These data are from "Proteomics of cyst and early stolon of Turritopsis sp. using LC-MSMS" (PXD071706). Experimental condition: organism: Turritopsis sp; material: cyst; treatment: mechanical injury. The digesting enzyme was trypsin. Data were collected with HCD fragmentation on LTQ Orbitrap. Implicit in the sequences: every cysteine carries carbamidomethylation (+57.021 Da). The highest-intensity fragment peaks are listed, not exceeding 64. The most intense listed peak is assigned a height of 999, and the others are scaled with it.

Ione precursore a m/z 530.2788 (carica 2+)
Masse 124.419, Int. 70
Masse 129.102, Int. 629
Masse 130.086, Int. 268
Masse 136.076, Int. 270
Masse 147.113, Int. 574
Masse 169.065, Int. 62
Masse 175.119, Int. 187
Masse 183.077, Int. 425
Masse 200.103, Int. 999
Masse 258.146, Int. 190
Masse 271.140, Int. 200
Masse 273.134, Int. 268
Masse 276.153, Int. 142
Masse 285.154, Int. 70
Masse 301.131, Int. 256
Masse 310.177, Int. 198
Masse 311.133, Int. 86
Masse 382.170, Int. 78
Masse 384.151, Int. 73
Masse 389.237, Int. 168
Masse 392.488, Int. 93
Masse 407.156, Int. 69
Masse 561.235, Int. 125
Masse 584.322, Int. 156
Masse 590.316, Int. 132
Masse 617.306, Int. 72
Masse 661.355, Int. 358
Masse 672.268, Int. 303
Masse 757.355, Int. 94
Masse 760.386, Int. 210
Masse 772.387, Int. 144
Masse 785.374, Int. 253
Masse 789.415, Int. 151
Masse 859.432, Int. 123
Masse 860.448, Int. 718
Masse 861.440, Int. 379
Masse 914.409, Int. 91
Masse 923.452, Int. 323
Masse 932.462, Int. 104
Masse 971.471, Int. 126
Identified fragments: b2 at 200.103 | y8 at 860.448 | y1-18 at 129.102 | y1 at 147.113 | b2-17 at 183.077 | y6 at 661.355 | y1-17 at 130.086 | b3 at 271.140 | y2-18 at 258.146 | y3 at 389.237 | y7 at 789.415 | y7-17 at 772.387 | y2 at 276.153 | y5 at 590.316 | y9-17 at 971.471 | b4-17 at 382.170
Suggested sequence: AQAQASNLEK
Posterior probability: 0.99
Modified residues: none | Elemental formula: C43H74N14O17 | Error: +7.0 ppm | Explained intensity: 57% | Bonds covered: 7 of 9 | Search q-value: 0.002 | Observed mass: 1058.543 Da | Residues whose order the peaks leave open: A1-Q2, S6-N7